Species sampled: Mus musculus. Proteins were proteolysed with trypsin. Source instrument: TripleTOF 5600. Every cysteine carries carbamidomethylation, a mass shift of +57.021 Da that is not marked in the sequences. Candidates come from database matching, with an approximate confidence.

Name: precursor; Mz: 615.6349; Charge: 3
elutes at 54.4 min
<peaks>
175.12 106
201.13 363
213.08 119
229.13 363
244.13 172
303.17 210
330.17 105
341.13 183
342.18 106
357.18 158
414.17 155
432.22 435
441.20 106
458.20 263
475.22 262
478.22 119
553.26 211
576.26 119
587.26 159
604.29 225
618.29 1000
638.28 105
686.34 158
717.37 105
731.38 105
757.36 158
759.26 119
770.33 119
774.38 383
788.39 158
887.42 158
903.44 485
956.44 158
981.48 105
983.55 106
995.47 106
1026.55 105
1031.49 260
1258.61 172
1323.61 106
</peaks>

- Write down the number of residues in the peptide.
  16 residues long.

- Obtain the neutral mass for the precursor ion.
  1843.883 Da, found by subtracting 1.00728 from the m/z and multiplying the difference by 3.

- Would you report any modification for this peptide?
  No, nothing to report.

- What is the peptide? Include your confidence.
  DIETQVQQDGLWEAGR
Probability: 99%

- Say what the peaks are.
  618.29 [y5] | 903.44 [y8] | 432.22 [y4] | 1031.49 [y9] | 1258.61 [y11] | 587.26 [b5] | 686.34 [b6] | 788.39 [y7] | 175.12 [y1] | 441.20 [b4-H2O] | 731.38 [y6]

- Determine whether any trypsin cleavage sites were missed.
  The peptide contains none.

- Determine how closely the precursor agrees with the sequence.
  Expected m/z 615.6306; deviation +6.9 ppm.